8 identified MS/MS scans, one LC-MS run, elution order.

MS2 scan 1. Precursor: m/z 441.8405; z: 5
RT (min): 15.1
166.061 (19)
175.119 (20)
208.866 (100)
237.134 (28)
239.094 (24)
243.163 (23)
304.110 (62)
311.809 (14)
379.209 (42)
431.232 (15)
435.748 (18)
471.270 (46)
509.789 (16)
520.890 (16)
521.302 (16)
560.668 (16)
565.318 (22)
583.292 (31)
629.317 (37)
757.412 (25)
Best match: VHFKNTHETAVAIKGM[Oxidation]HIR [very likely, 90%]
Source protein: Large ribosomal subunit protein uL22 (pdam_00000771, A0A3M6TVF2)
Position in protein: 24-42
Precursor neutral mass: 2204.166 Da
What each peak is: y1+ = 175.119, y5+ = 629.317, y6+ = 757.412, y6++ = 379.209, y7++ = 435.748, y8++ = 471.270, b2+ = 237.134, b10++ = 583.292, y5-CH4SO+ = 565.318

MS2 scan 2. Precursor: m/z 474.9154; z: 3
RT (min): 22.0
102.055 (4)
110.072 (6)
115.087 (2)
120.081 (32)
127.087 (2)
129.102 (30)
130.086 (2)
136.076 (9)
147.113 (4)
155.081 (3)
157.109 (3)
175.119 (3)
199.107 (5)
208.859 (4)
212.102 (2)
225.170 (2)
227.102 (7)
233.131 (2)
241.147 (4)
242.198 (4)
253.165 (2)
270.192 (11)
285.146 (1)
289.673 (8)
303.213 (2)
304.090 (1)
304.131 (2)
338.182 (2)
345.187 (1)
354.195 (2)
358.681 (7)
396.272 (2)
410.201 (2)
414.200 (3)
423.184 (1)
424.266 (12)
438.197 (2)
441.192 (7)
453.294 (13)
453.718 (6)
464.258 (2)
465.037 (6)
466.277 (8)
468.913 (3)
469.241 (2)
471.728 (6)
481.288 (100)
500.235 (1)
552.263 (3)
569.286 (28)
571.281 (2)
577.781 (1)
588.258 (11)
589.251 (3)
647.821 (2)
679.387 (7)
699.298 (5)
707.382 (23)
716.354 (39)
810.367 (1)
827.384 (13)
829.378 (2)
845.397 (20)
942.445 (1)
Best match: RIPGGPEFCYRK [very likely, 90%]
Source protein: Uncharacterized protein (pdam_00002946, A0A3M6U8U5)
Position in protein: 143-154
Precursor neutral mass: 1421.724 Da
What each peak is: y1+ = 147.113, y2+ = 303.213, y3+ = 466.277, y4+ = 569.286, y4++ = 285.146, y5+ = 716.354, y5++ = 358.681, y6+ = 845.397, y7+ = 942.445, y7++ = 471.728, y8++ = 500.235, b2+ = 270.192, b4+ = 424.266, b5+ = 481.288, b5++ = 241.147, b6++ = 289.673, b7+ = 707.382, b7++ = 354.195, y1-H2O+ = 129.102, y1-NH3+ = 130.086, y4-NH3+ = 552.263, y6-H2O+ = 827.384, y6-H2O++ = 414.200, b2-NH3+ = 253.165, b2-NH3++ = 127.087, b3-H2O++ = 175.119, b5-NH3+ = 464.258, b7-H2O++ = 345.187, a2+ = 242.198, a4+ = 396.272, a5+ = 453.294, a7+ = 679.387, parent-H2O+++ = 468.913, parent-NH3+++ = 469.241, internal PG = 155.081, internal PE-CO = 199.107, internal PGG = 212.102, internal PE = 227.102, internal CYR = 423.184, internal PGGPE = 438.197, immonium E = 102.055, immonium F = 120.081, immonium Y = 136.076

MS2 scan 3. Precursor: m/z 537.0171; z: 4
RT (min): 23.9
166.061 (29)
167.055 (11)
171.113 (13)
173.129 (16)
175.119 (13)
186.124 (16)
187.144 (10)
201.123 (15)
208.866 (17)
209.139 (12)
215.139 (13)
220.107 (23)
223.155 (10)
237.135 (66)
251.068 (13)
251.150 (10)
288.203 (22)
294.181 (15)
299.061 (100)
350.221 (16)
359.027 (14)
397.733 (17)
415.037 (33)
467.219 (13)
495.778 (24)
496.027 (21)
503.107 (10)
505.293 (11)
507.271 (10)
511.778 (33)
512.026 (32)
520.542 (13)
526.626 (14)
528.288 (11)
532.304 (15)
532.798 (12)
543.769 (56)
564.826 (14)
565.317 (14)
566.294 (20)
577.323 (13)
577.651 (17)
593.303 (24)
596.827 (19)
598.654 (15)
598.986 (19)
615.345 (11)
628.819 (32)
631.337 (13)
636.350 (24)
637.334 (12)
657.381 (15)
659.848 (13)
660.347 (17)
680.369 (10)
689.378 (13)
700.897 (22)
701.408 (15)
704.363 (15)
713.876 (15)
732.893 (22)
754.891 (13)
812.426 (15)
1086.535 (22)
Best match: ANSNQGFGIAVSGGKDNPHFK [very likely, 90%]
Source protein: Tight junction protein ZO-1-like (pdam_00003908, A0A3M6U6A7)
Position in protein: 250-270
Precursor neutral mass: 2144.039 Da
What each peak is: y2+ = 294.181, y4+ = 528.288, y10+ = 1086.535, y10++ = 543.769, y11++ = 593.303, y12++ = 628.819, y14++ = 713.876

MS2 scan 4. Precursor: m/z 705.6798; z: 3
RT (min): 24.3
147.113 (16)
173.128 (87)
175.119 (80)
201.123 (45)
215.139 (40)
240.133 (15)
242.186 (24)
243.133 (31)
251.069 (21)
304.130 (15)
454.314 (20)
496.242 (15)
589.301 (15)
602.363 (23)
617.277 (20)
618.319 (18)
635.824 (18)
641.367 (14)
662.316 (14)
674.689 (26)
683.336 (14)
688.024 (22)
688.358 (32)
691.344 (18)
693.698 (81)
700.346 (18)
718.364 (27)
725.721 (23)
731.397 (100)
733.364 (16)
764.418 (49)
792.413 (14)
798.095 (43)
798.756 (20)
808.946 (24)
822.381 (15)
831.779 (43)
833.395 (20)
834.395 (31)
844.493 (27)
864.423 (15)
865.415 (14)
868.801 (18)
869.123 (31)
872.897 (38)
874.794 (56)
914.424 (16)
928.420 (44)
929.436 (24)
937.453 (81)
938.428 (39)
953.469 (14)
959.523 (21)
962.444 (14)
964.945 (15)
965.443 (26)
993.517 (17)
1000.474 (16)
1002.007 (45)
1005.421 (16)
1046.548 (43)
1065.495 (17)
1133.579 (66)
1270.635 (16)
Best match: LKETEDEHSSDLENSLIR [near certain, 99%]
Source protein: Rootletin-like coiled-coil domain-containing protein (pdam_00009995, A0A3M6V0K0)
Position in protein: 220-237
Precursor neutral mass: 2114.018 Da
What each peak is: y1+ = 175.119, y5+ = 602.363, y6+ = 731.397, y7+ = 844.493, y8+ = 959.523, y9+ = 1046.548, y10+ = 1133.579, y11+ = 1270.635, y11++ = 635.824, y12++ = 700.346, y14++ = 822.381, y15++ = 872.897, b2+ = 242.186, b16++ = 914.424, y12-H2O++ = 691.344, y16-H2O++ = 928.420, b17-NH3++ = 962.444

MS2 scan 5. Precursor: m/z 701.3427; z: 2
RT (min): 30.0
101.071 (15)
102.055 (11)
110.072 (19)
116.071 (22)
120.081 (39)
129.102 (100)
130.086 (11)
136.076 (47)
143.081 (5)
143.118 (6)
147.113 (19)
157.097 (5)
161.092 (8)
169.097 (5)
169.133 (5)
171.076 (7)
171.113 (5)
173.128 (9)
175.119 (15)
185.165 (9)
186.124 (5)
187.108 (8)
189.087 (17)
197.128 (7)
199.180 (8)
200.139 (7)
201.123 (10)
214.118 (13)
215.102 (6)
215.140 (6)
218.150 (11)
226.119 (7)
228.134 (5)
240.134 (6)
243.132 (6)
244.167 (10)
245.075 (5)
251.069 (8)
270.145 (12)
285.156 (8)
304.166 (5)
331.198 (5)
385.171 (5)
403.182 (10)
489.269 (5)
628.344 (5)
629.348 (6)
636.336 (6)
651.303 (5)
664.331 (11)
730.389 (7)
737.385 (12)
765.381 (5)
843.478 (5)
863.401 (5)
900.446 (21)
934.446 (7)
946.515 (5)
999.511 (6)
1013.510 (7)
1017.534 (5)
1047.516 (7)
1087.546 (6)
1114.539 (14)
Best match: STVDVYTFASSPK [very likely, 90%]
Source protein: EGF-like domain-containing protein (PMEA_00023077, A0AAU9XFJ4)
Position in protein: 1190-1202
Precursor neutral mass: 1400.671 Da
What each peak is: y1+ = 147.113, y2+ = 244.167, y3+ = 331.198, y5+ = 489.269, y6+ = 636.336, y7+ = 737.385, y8+ = 900.446, y9+ = 999.511, y10+ = 1114.539, b2+ = 189.087, b4+ = 403.182, y1-H2O+ = 129.102, y1-NH3+ = 130.086, b2-H2O+ = 171.076, b3-H2O+ = 270.145, b4-H2O+ = 385.171, a2+ = 161.092, immonium F = 120.081, immonium Y = 136.076

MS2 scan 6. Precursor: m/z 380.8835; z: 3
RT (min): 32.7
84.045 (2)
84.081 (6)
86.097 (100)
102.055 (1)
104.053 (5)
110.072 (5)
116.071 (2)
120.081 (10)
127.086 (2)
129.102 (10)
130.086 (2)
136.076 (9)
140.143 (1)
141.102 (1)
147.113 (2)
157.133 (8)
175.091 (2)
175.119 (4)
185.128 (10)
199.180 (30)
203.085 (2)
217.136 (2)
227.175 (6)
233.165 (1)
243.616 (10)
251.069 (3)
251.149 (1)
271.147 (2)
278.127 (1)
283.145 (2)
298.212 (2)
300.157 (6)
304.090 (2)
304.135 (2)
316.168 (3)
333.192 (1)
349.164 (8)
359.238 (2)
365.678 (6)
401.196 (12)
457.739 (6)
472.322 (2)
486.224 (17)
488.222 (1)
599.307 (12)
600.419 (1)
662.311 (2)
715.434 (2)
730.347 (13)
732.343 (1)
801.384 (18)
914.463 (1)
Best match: IIIAMLHACR [very likely, 90%]
Precursor neutral mass: 1139.629 Da
What each peak is: y1+ = 175.119, y2+ = 278.127, y3+ = 349.164, y4+ = 486.224, y4++ = 243.616, y5+ = 599.307, y5++ = 300.157, y6+ = 730.347, y6++ = 365.678, y7+ = 801.384, y7++ = 401.196, y8+ = 914.463, y8++ = 457.739, b2+ = 227.175, a2+ = 199.180, internal IA-CO = 157.133, internal AM-CO = 175.091, internal IA = 185.128, internal AM = 203.085, internal LH = 251.149, internal IIA = 298.212, internal IAM = 316.168, immonium L/I = 86.097, immonium M = 104.053, immonium H = 110.072

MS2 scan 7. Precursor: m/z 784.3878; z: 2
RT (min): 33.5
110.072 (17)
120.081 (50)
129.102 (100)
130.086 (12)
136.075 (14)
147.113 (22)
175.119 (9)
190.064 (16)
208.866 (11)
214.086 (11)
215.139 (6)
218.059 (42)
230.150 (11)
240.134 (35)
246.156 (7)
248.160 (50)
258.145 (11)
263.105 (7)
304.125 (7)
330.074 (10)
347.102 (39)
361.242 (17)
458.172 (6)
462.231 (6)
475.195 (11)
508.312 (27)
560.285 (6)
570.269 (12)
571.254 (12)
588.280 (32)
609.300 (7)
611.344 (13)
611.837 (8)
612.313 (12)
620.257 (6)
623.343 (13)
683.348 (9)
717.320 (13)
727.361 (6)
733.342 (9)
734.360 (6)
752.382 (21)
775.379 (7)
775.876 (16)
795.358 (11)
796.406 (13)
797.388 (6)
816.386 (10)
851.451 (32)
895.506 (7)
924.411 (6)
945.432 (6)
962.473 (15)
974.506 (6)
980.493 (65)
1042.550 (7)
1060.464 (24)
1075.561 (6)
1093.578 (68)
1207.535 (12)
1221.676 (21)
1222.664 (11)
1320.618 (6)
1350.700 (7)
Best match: NCEKIEVEDFLTK [very likely, 90%]
Source protein: Uncharacterized protein (pdam_00002946, A0A3M6U8U5)
Position in protein: 73-85
Precursor neutral mass: 1566.761 Da
What each peak is: y1+ = 147.113, y2+ = 248.160, y3+ = 361.242, y4+ = 508.312, y5+ = 623.343, y6+ = 752.382, y7+ = 851.451, y8+ = 980.493, y9+ = 1093.578, y10+ = 1221.676, y10++ = 611.344, y11+ = 1350.700, y12++ = 727.361, b2+ = 218.059, b3+ = 347.102, b4+ = 475.195, b5+ = 588.280, b6+ = 717.320, b7+ = 816.386, b8+ = 945.432, b9+ = 1060.464, b10+ = 1207.535, b11+ = 1320.618, y1-H2O+ = 129.102, y1-NH3+ = 130.086, y2-H2O+ = 230.150, y6-H2O+ = 734.360, y8-H2O+ = 962.473, y9-H2O+ = 1075.561, b3-NH3+ = 330.074, b4-NH3+ = 458.172, b5-H2O+ = 570.269, b5-NH3+ = 571.254, a2+ = 190.064, a5+ = 560.285, parent-H2O++ = 775.379, parent-NH3++ = 775.876, internal LT = 215.139, internal EK-H2O = 240.134, internal EK = 258.145, immonium F = 120.081

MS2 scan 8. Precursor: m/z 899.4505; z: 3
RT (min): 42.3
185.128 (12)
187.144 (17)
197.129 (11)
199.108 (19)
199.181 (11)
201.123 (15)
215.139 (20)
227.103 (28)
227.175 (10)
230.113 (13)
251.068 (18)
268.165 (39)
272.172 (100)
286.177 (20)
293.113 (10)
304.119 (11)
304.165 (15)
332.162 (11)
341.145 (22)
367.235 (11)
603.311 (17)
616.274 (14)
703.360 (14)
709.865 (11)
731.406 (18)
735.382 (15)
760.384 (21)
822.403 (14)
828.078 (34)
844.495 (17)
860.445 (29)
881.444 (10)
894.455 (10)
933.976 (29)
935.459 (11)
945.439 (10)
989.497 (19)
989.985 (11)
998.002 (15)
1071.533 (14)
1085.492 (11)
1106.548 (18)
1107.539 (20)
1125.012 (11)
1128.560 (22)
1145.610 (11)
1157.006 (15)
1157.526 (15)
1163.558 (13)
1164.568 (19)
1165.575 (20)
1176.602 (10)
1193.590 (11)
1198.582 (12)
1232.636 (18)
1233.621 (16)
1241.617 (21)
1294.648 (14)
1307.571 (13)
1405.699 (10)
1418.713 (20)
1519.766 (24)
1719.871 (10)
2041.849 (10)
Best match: LTPENFQFSITGESSDVLKEAVER [near certain, 99%]
Precursor neutral mass: 2695.330 Da
What each peak is: y2+ = 304.165, y5+ = 603.311, y6+ = 731.406, y7+ = 844.495, y10+ = 1145.610, y11+ = 1232.636, y13+ = 1418.713, y13++ = 709.865, y14+ = 1519.766, y14++ = 760.384, y16+ = 1719.871, y16++ = 860.445, y17++ = 933.976, y18++ = 998.002, y19++ = 1071.533, y20++ = 1128.560, y22++ = 1241.617, y22+++ = 828.078, b2+ = 215.139, y18-NH3++ = 989.497, b2-H2O+ = 197.129, a2+ = 187.144, internal PEN = 341.145, internal PENFQ = 616.274

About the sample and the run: The sample analysed here came from Pocillopora acuta. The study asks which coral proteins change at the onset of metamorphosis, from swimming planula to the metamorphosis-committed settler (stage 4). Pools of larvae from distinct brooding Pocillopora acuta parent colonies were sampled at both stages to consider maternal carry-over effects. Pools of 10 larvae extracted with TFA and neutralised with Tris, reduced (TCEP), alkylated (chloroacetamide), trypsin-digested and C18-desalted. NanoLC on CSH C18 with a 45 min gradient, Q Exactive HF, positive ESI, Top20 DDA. Sample conditions: material: whole larvae (pool of 10); time: planula larva. The digestion used trypsin. Measured on Q Exactive HF (HCD).